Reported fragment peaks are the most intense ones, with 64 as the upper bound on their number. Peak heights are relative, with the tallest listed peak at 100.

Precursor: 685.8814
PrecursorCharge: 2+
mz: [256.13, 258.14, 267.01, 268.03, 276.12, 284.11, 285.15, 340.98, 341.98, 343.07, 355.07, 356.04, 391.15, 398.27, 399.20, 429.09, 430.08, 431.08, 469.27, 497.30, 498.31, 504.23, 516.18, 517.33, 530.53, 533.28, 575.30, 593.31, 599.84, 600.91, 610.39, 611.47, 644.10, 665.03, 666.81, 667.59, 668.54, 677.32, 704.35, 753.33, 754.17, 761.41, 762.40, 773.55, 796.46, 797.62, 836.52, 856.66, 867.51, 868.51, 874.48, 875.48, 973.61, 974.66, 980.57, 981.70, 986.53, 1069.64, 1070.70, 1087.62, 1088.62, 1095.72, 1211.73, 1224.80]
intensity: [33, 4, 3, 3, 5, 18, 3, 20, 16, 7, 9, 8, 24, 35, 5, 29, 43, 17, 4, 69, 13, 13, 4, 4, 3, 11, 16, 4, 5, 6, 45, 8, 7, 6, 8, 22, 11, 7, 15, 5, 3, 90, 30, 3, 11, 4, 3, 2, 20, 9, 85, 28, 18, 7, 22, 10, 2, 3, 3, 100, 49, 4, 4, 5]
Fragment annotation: 276.12 [y2+], 391.15 [y3+], 504.23 [y4+], 575.30 [y5+], 704.35 [y6+], 761.41 [y7+], 874.48 [y8+], 973.61 [y9+], 1087.62 [y10+], 600.91 [y11++], 284.11 [b2+], 398.27 [b3+], 497.30 [b4+], 610.39 [b5+], 796.46 [b7+], 867.51 [b8+], 980.57 [b9+], 1095.72 [b10+], 1224.80 [b11+], 258.14 [y2-H2O+], 1069.64 [y10-H2O+], 593.31 [b5-NH3+], 256.13 [a2+], 469.27 [a4+], 399.20 [b3+ isotope], 498.31 [b4+ isotope], 611.47 [b5+ isotope], 762.40 [y7+ isotope], 797.62 [b7+ isotope], 868.51 [b8+ isotope], 875.48 [y8+ isotope], 974.66 [y9+ isotope], 981.70 [b9+ isotope], 1088.62 [y10+ isotope]
First choice: [+57.0215]-IINVIGEAIDEK
Confidence: probable, 90%
Modifications: carbamidomethylation on the N-terminus
Molecular formula: C60H103N15O21
Monoisotopic mass: 1369.7453 Da
Error: +2.2 ppm
Explained intensity: 75%
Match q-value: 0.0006
Measured neutral mass: 1369.748 Da
Order taken from the database: none

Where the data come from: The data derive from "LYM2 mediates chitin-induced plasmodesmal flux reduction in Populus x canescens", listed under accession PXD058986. The biological material was derived from Populus tremula x Populus alba. The study asks whether poplar LYM2 paralogs and PcLYM2-2 splice variants are made as proteins and bind chitin. Leaf protein extracts of soil-grown grey poplar were enriched on chitin magnetic beads, and the pull-downs were separated by SDS-PAGE, digested in-gel and analysed by LC-MS/MS; there is no control group. Digestion was done with trypsin. Mass spectrometer used: LTQ Orbitrap Velos. Fragment m/z values are accurate only to about 0.5.